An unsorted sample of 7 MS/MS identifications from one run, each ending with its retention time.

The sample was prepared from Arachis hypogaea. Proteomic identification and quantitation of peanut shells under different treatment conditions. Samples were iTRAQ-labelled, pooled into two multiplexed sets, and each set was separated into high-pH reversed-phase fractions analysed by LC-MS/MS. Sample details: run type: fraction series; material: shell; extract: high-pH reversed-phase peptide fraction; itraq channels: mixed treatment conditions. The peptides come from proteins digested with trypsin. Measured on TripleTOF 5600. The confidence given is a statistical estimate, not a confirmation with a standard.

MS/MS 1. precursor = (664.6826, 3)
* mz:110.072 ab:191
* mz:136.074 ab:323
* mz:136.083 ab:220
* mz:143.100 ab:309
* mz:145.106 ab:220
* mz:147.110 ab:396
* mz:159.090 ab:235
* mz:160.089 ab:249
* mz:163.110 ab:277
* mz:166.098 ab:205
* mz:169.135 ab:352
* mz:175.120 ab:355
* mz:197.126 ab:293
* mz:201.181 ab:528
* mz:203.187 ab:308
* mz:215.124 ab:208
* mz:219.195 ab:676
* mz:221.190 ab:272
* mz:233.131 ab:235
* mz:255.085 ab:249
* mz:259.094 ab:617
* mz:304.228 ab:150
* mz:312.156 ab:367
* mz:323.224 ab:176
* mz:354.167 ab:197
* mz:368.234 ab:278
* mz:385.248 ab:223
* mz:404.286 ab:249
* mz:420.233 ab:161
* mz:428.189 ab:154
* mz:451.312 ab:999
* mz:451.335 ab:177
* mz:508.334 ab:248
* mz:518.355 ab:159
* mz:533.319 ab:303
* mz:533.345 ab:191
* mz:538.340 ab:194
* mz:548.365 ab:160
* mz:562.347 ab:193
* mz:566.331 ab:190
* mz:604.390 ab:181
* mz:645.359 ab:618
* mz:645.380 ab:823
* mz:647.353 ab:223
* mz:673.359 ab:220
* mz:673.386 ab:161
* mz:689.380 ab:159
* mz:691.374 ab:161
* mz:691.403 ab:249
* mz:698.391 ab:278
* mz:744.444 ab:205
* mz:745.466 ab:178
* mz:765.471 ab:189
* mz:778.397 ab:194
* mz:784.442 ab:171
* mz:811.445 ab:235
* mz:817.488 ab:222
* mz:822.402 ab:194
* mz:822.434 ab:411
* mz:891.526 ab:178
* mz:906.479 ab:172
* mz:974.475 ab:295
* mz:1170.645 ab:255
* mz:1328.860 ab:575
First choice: (itraq8)-LDGTMPVDDVPYPLR 99%
Peak annotations: y5 645.38, b5 822.43, y1 175.12, imm Y 136.07, b2 533.32, y8 974.48, y3-NH3 368.23, b4 691.40, y6 744.44, a3 562.35, b4-H2O 673.39
RT: 37.4 min

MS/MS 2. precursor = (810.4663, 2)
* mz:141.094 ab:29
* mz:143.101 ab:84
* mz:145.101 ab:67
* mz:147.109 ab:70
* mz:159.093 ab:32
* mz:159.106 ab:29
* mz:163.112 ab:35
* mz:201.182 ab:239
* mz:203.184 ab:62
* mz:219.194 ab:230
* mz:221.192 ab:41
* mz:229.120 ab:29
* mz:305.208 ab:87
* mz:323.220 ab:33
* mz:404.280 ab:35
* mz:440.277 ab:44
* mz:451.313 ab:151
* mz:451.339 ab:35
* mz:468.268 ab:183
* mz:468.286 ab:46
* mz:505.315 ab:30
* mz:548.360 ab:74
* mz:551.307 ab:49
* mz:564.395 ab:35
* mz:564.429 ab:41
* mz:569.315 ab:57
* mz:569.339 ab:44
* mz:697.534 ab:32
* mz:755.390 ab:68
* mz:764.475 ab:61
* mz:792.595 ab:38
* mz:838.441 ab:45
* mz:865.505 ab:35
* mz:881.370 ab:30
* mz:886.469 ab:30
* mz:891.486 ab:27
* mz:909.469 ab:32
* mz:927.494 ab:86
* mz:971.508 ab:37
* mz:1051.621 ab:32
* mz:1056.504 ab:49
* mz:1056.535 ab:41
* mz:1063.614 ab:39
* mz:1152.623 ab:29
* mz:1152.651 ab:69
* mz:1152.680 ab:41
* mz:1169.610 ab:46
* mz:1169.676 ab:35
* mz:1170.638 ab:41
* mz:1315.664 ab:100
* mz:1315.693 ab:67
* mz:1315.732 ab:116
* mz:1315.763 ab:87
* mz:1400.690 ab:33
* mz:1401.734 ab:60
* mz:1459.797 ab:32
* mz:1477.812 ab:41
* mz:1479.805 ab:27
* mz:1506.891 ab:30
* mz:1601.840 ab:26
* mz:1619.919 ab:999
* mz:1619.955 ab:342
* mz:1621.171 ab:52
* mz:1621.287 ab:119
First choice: (itraq8)-YTWTAEIK(itraq8) 99%
Peak annotations: p 1619.92, b1 468.27, y1 451.31, intact tag 305.21, b5 927.49, y7 1152.65, b3 755.39, y4 764.48, b2 569.32, b2-H2O 551.31, b7 1169.61, b4-H2O 838.44, a1 440.28, b6 1056.54, y5 865.51, y2 564.40, b5-H2O 909.47, imm W 159.09, y6 1051.62
RT: 21.7 min

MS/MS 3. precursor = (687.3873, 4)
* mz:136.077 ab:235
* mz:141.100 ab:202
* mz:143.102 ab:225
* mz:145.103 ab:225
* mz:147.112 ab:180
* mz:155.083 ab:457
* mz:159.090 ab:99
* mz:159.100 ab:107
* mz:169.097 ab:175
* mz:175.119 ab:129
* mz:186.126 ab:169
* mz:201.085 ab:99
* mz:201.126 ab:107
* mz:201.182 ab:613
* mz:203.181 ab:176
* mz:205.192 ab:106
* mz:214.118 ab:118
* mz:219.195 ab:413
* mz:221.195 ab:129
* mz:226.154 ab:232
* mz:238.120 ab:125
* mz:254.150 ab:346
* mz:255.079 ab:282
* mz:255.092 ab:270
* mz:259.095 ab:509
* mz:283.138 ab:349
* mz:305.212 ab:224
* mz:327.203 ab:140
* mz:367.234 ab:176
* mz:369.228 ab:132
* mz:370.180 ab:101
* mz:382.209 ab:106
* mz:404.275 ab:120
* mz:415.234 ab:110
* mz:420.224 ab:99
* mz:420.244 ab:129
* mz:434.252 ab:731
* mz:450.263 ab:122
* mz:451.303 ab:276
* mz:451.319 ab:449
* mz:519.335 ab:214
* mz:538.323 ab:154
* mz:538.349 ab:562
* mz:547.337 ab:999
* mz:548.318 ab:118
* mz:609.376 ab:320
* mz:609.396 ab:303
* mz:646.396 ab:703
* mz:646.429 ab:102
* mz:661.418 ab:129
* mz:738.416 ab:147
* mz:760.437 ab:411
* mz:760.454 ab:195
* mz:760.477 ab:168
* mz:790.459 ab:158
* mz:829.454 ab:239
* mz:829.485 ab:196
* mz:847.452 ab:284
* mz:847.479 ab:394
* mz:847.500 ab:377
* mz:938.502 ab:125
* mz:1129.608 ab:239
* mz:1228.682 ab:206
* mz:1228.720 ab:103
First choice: (itraq8)-ELVNSPANVLTPGVLAEEASK(itraq8) 99%
Peak annotations: b2 547.34, b1 434.25, b3 646.40, y2 538.35, y1 451.32, b5 847.48, int(PAN) 283.14, int(PGV) 254.15, y3 609.40, b8 1129.61, intact tag 305.21, a2 519.34, b9 1228.68, b5-H2O 829.49, b4 760.45, int(PGVL) 367.23, y4 738.42, int(LVN) 327.20, y6 938.50, int(PANV) 382.21
RT: 37.6 min

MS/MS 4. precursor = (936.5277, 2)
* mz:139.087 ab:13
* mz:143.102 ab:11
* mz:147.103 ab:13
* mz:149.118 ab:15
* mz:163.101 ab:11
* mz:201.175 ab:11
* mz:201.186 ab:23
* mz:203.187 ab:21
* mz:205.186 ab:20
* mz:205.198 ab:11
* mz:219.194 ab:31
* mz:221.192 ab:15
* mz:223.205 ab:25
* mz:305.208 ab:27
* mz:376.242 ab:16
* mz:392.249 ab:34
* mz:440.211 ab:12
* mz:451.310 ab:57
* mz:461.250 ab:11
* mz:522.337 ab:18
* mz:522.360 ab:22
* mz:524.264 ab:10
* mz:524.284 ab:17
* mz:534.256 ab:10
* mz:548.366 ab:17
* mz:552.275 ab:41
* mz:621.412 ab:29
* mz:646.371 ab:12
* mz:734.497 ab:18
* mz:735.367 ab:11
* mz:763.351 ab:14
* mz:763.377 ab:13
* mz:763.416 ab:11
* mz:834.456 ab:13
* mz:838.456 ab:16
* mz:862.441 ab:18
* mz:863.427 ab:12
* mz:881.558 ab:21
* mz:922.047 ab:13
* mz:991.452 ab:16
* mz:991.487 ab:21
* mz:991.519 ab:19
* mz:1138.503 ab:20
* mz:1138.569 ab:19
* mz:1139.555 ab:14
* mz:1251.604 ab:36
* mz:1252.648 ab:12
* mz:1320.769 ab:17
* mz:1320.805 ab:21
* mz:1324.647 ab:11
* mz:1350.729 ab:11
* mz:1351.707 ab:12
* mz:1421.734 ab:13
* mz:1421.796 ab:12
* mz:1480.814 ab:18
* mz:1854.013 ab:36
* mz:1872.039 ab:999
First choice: (itraq8)-SC(cam)PNVEFIVAK(itraq8) 99%
Peak annotations: y1 451.31, b2 552.28, b1 392.25, y3 621.41, y2 522.36, b6 991.49, b7 1138.57, y4 734.50, b5 862.44, y10 1480.81, y9 1320.77, a2 524.28, b4 763.38, b10 1421.73, b9 1350.73, b2-H2O 534.26
RT: 21.7 min

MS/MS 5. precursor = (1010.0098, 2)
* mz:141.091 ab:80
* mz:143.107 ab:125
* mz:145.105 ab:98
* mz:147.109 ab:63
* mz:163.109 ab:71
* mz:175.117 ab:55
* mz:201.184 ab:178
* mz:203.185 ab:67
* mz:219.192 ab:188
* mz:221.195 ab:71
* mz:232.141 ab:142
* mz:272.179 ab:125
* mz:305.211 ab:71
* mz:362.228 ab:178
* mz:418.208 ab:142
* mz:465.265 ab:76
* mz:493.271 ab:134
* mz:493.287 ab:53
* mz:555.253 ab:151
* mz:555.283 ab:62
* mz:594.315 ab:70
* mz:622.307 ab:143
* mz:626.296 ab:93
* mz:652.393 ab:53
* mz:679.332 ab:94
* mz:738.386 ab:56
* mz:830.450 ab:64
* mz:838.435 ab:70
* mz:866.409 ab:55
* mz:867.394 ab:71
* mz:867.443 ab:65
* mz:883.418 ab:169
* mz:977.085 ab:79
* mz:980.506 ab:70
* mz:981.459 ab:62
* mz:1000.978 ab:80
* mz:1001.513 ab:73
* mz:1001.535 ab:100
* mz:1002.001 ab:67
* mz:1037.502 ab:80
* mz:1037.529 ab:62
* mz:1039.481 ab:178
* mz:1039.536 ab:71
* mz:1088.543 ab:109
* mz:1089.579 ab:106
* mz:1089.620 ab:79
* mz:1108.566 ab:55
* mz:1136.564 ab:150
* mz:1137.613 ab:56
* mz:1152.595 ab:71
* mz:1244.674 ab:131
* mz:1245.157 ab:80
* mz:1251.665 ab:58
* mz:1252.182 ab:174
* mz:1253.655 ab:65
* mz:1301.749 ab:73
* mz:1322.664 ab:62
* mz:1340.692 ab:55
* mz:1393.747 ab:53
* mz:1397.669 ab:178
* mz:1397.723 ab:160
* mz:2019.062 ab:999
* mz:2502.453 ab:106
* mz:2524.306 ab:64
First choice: (itraq8)-GMEGSTLGVWAAHGEGR 99%
Peak annotations: b1 362.23, y14 1397.67, y10 1039.48, y8 883.42, y5 555.25, b9 1136.56, b3 622.31, y2 232.14, y4 418.21, b2 493.27, b4 679.33, y6 626.30, p-H2O²⁺ 1000.98, intact tag 305.21, y11 1152.60, a3 594.32, b7 980.51, y12 1253.66, b10 1322.66, b8 1037.53, y1 175.12, y13 1340.69
RT: 17.9 min

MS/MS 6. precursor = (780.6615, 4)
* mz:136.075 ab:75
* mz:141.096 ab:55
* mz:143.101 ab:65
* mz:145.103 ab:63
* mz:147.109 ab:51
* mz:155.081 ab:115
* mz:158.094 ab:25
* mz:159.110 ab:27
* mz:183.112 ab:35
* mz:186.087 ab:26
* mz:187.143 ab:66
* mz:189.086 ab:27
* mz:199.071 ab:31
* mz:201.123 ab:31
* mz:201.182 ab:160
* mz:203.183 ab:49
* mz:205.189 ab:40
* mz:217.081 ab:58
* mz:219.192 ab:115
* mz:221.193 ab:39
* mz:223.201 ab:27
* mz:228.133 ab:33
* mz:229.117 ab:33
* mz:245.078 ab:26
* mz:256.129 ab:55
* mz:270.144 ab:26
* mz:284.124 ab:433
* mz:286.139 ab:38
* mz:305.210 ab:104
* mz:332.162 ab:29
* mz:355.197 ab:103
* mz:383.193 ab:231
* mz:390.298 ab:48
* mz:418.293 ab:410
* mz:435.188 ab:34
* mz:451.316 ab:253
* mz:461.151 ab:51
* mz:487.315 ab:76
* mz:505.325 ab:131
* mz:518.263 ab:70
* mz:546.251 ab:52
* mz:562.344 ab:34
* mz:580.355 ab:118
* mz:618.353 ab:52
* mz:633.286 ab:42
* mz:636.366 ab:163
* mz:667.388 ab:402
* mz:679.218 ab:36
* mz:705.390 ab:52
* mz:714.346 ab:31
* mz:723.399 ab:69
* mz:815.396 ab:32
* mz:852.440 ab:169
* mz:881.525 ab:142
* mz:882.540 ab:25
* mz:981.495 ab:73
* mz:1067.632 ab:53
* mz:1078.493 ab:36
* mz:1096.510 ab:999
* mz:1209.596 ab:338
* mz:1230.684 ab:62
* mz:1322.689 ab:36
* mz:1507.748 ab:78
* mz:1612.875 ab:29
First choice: (itraq8)-ISMSEEDLLNAPGEVYSVTLSEK(itraq8) 99%
Peak annotations: b7 1096.51, int(PGE) 284.12, b1 418.29, y3 667.39, b8 1209.60, y1 451.32, int(PGEV) 383.19, b5 852.44, b3 636.37, y5 881.53, b2 505.33, y2 580.36, int(PG) 155.08, intact tag 305.21, b11 1507.75, b2-H2O 487.32, imm Y 136.08, b6 981.50, b4 723.40, y8 1230.68, int(SE) 217.08, y7 1067.63, int(PGEVY) 546.25, b4-H2O 705.39, b3-H2O 618.35, int(SEED) 461.15, a1 390.30, int(PGEVYS) 633.29, int(GEV) 286.14, b7-H2O 1078.49, b9 1322.69, int(VT-H2O) 183.11, y2-H2O 562.34, int(LN) 228.13, int(DL) 229.12, int(VT) 201.12, int(SE-H2O) 199.07, y12 1612.88, int(SE-CO) 189.09, int(NA) 186.09, int(ED) 245.08, int(NA-CO) 158.09
RT: 52.3 min

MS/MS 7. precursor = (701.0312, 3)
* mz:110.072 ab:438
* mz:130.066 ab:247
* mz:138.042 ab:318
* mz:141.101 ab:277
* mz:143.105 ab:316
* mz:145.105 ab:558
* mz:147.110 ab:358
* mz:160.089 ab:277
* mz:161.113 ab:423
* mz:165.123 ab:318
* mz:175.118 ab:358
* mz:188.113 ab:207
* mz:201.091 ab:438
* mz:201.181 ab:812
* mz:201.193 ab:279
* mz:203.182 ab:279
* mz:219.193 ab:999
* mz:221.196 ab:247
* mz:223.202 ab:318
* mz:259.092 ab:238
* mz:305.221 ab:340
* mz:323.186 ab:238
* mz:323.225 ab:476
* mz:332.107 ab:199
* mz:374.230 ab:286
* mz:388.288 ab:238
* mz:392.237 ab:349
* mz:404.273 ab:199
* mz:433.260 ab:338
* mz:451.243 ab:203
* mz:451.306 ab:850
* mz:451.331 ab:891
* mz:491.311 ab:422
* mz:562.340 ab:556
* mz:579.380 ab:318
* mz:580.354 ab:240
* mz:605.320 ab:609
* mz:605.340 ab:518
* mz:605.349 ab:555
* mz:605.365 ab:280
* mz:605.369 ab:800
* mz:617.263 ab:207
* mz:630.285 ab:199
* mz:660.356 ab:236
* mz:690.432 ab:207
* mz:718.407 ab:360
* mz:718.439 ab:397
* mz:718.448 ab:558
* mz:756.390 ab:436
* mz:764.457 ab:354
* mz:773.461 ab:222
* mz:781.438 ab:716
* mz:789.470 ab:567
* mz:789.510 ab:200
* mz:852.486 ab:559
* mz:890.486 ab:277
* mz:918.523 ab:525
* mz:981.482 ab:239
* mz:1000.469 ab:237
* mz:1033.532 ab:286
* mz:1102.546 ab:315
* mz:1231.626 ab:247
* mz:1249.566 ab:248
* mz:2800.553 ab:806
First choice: (itraq8)-SVNLAEDSEASDQK(itraq8) 99%
Peak annotations: y4 781.44, b5 789.47, y5 852.49, y2-NH3 562.34, b3 605.35, b6 918.52, b2 491.31, b4 718.44, y2 579.38, b7 1033.53, b9-H2O 1231.63, int(EDS) 332.11
RT: 10.0 min